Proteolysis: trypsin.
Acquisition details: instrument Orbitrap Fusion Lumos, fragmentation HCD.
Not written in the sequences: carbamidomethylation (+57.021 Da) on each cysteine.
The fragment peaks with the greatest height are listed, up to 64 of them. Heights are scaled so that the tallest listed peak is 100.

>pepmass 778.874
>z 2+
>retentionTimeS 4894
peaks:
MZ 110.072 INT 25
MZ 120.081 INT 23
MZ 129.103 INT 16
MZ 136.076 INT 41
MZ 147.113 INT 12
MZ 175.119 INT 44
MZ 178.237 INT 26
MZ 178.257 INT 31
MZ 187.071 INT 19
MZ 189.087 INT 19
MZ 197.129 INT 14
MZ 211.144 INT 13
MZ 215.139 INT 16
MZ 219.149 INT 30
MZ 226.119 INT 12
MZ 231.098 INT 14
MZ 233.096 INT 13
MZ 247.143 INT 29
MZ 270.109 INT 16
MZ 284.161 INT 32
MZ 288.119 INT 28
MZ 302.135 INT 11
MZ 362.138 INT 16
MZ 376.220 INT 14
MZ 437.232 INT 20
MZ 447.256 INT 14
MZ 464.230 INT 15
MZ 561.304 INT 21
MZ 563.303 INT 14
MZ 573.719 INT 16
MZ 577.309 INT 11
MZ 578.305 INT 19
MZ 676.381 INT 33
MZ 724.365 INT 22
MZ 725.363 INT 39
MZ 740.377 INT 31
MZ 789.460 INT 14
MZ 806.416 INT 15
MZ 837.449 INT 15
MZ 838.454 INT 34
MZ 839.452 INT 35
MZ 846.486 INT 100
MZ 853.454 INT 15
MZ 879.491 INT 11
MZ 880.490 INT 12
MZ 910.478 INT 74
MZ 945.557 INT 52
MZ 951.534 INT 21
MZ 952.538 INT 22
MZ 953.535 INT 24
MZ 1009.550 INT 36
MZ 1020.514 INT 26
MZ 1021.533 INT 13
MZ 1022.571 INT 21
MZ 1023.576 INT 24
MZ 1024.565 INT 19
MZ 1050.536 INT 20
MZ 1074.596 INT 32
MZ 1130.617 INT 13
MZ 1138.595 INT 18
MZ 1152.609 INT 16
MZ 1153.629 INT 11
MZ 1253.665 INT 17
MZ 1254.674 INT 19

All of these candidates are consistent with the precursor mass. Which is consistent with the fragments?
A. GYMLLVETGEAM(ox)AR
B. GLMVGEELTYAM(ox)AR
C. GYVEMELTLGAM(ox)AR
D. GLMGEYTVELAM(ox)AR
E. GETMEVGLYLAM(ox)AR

Answer: E, GETMEVGLYLAM(ox)AR.

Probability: 99%
Identified fragments: immonium Y = 136.076, y1 = 175.119, b2 = 187.071, b3-H2O = 270.109, b3 = 288.119, int. ETM = 362.138, y4 = 464.230, y5 = 577.309, y6-CH4SO = 676.381, y6 = 740.377, y7-CH4SO = 789.460, y8-CH4SO = 846.486, y7 = 853.454, y8 = 910.478, y9-CH4SO = 945.557, y9 = 1009.550, y10-CH4SO = 1074.596, y10 = 1138.595